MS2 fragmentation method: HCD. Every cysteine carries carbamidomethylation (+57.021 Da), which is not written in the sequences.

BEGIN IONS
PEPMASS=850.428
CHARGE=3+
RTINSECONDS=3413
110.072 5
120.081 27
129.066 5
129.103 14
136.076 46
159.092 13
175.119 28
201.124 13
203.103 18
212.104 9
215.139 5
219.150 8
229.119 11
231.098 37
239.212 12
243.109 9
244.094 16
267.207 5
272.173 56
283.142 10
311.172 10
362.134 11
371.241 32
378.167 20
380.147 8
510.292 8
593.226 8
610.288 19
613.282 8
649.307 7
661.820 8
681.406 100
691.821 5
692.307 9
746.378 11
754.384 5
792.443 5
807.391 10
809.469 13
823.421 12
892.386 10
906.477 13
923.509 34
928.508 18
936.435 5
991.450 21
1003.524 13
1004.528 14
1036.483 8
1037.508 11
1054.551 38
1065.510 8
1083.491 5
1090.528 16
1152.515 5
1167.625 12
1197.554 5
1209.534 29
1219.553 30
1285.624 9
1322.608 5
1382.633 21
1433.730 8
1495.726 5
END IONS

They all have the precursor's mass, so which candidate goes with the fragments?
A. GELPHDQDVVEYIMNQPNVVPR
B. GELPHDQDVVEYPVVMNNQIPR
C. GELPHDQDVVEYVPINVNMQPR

The peptide is GELPHDQDVVEYIMNQPNVVPR (A).

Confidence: 90%
Labelled peaks:
175.119,y1
272.173,y2
371.241,y3
681.406,y6
809.469,y7
923.509,y8
1054.551,y9
1167.625,y10
892.386,b8
991.450,b9
1090.528,b10
1219.553,b11
610.288,b11^2+
1382.633,b12
691.821,b12^2+
1495.726,b13
792.443,y7-NH3
906.477,y8-NH3
1037.508,y9-NH3
201.124,internal-VE-CO
212.104,internal-PN
229.119,internal-VE
243.109,internal-NQ
244.094,internal-DQ
311.172,internal-PNV
692.307,internal-PHDQDV
110.072,imm(H)
136.076,imm(Y)